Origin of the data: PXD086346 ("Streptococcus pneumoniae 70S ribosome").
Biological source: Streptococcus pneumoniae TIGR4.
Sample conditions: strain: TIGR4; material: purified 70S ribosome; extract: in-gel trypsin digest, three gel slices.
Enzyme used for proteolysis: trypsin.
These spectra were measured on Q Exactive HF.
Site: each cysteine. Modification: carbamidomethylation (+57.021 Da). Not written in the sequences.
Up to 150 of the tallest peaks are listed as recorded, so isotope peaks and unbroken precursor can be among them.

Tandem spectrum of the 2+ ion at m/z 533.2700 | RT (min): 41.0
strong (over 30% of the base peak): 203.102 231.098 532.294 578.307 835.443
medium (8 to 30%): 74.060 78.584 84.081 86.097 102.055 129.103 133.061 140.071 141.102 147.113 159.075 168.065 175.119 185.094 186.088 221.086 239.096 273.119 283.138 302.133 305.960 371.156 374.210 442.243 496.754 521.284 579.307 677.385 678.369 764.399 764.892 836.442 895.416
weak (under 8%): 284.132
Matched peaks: 231.10 b2; 203.10 a2; 578.31 y6; 835.44 y9; 579.31 y6 13C; 764.40 y8; 677.39 y7; 371.16 b4-H2O; 175.12 y1; 521.28 y5; 374.21 y4; 74.06 a1; 302.13 b3; 836.44 y9 13C; 159.08 int. AS; 102.06 imm. E
Candidate: TEASVGFGAAR, almost certain
Modifications: none
Chemical formula: C45H72N14O16
Precursor error: +0.4 ppm
Bond coverage: 7 of 10
From protein: ATP-dependent Clp protease ATP-binding subunit ClpE (clpE, P35594)
Protein positions: 607-617
Organism: Streptococcus pneumoniae
Order taken from the database: T1-E2, G8-A10